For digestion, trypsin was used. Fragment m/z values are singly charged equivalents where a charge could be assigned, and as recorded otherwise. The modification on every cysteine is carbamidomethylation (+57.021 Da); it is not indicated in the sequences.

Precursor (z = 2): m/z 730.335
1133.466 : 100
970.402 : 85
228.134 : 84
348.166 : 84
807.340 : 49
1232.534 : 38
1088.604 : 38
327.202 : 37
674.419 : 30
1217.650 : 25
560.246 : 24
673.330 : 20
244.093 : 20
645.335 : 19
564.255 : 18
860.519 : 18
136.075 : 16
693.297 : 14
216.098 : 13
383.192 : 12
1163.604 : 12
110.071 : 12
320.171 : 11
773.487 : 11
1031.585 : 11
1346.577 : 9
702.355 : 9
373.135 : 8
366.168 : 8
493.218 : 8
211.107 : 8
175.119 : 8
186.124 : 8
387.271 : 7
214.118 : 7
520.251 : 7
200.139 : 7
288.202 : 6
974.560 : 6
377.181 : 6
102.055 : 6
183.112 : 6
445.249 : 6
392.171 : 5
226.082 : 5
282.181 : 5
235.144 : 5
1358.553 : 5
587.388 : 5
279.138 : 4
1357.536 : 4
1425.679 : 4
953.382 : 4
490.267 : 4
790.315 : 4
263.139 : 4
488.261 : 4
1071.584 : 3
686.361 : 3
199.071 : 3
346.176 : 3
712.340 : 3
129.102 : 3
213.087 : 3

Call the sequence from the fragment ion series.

With m/z 730.335 and charge 2+, the precursor has a neutral mass of 1458.655 Da.

The y ions, taken from the C-terminus, build up from water plus a proton (19.018):
y1 175.119: +156.101 = R
y3 392.171: +217.052 = a gap that may be C(+57.02) + G (this step gives no order)
y4 493.218: +101.047 = T
y5 564.255: +71.037 = A
y6 693.297: +129.042 = E
y7 807.340: +114.043 = N
y8 970.402: +163.062 = Y
y9 1133.466: +163.064 = Y
y10 1232.534: +99.068 = V
y11 1346.577: +114.043 = N
Subtracting the last y ion from MH+: 113.09 = L/I

From a start of one proton (1.007), the b ions read from the N-terminal end:
b2 228.134: +227.127 = a gap that may be A + R, or L/I + N, or Q + V (this step gives no order)
b3 327.202: +99.068 = V
b4 490.267: +163.065 = Y

From these steps alone: LNVYYNEAT(217.052 Da)R. L is written for L/I.

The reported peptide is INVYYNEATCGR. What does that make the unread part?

217.052 Da is C[Carbamidomethyl]G, whose residues add up to 217.052.
Its calculated mass is 1458.656 Da, and the precursor gives 1458.655.

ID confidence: confident, 99%
Fragment matches: 102.055 [imm(E)]; 136.075 [imm(Y)]; 175.119 [y1]; 186.124 [int(NV-CO)]; 200.139 [a2]; 211.107 [b2-NH3]; 214.118 [int(NV)]; 216.098 [int(NE-CO)]; 226.082 [int(NE-H2O)]; 228.134 [b2]; 235.144 [int(VY-CO)]; 244.093 [int(NE)]; 263.139 [int(VY)]; 327.202 [b3]; 377.181 [int(NVY)]; 392.171 [y3]; 490.267 [b4]; 493.218 [y4]; 564.255 [y5]; 693.297 [y6]; 790.315 [y7-NH3]; 807.340 [y7]; 953.382 [y8-NH3]; 970.402 [y8]; 1133.466 [y9]; 1232.534 [y10]; 1346.577 [y11]